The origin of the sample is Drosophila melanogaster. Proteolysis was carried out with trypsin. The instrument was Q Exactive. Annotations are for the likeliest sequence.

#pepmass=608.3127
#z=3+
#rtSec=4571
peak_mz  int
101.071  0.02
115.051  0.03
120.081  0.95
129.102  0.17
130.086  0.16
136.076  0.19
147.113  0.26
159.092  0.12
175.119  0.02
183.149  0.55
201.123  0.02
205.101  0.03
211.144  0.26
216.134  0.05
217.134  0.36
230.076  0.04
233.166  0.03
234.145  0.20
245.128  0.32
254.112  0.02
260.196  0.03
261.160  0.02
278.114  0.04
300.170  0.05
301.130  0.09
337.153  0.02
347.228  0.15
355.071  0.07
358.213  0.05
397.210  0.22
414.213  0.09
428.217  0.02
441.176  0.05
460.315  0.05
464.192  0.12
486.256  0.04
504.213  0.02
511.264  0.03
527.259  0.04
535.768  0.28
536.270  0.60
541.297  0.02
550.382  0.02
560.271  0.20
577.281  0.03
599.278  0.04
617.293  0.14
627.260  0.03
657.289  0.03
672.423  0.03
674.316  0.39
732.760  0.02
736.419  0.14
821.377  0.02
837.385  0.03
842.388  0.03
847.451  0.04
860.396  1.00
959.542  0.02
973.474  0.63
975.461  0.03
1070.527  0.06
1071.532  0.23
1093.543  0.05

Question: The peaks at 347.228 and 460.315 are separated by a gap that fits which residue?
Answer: The two peaks differ by 113.087; this matches leucine or isoleucine (L/I), residue mass 113.084.

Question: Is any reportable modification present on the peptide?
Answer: Nope.

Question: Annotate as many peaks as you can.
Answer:
120.081  F immonium
183.149  a_2
211.144  b_2
147.113  y_1
129.102  y_1-18
130.086  y_1-17
347.228  y_3
617.293  b_6
736.419  y_6
1093.543  y_10
460.315  y_4
847.451  y_7-17
230.076  internal-GGD
486.256  b_5
599.278  b_6-18
260.196  y_2
101.071  Q immonium
504.213  internal-PSSTM

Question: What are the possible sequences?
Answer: LPSSTMIGGDQEFLSLK - 99%
Probably mixed in: FPLWNYYSK (2+, m/z 609.30): y_2 234.145, b_2 245.128, b_3 358.213, y_3 397.210, y_4 560.271, y_5 674.316, y_6 860.396, y_7 973.474, y_8 1070.527